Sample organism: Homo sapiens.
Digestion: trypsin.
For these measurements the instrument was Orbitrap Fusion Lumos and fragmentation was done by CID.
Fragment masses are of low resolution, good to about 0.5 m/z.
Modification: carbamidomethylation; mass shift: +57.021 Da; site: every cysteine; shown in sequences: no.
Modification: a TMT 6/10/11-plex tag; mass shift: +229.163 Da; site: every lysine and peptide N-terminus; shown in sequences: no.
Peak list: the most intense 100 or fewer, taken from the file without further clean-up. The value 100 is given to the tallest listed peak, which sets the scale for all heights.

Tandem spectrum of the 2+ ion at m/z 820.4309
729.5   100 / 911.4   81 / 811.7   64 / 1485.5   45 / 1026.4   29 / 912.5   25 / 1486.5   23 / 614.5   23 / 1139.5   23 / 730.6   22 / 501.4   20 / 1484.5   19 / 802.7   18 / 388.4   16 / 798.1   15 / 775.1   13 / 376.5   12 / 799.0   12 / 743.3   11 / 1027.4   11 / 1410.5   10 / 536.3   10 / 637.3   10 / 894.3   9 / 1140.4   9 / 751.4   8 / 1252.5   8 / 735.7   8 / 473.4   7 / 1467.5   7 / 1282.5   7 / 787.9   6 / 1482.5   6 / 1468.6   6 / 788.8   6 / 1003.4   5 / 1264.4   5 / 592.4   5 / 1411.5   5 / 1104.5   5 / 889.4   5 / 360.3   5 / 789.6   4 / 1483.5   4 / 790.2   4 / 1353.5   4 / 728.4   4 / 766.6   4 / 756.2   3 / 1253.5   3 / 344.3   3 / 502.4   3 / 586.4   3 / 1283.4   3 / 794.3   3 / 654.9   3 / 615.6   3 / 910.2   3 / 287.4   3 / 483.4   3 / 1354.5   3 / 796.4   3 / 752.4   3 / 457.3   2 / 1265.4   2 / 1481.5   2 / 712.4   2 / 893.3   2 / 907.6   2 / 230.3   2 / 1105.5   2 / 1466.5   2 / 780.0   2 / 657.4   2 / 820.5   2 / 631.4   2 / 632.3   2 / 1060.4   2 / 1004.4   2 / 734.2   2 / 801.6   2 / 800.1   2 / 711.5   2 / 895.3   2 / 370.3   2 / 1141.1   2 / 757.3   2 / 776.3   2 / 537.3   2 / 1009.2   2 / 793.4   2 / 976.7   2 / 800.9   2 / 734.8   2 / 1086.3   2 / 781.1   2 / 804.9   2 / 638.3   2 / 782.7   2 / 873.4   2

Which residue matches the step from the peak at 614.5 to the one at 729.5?
The distance between the peaks is 115.0, which fits the residue mass of aspartate (D), 115.0.

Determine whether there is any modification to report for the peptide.
None to report.

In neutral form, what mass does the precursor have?
The neutral mass is 1638.847 Da, from (m/z − 1.00728) × 2.

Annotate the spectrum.
360.3 a2 | 376.5 y1 | 388.4 b2 | 473.4 a3 | 483.4 b3-H2O | 501.4 b3 | 502.4 b3 M+1 | 536.3 y2 | 537.3 y2 M+1 | 586.4 a4 | 614.5 b4 | 615.6 b4 M+1 | 637.3 y3 | 638.3 y3 M+1 | 729.5 b5 | 730.6 b5 M+1 | 751.4 y4 | 752.4 y4 M+1 | 811.7 p-H2O^2 | 889.4 b6 | 894.3 y5-NH3 | 895.3 y5-NH3 M+1 | 911.4 y5 | 912.5 y5 M+1 | 1003.4 b7 | 1004.4 b7 M+1 | 1026.4 y6 | 1027.4 y6 M+1 | 1104.5 b8 | 1105.5 b8 M+1 | 1139.5 y7 | 1140.4 y7 M+1

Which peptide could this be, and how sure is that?
  GTILDCNTCK 0.99

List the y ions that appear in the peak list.
y1, y2, y3, y4, y5, y6 and y7.

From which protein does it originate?
Integrin alpha-1 (ITGA1, P56199), residues 1057 to 1066.

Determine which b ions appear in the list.
b2, b3, b4, b5, b6, b7 and b8.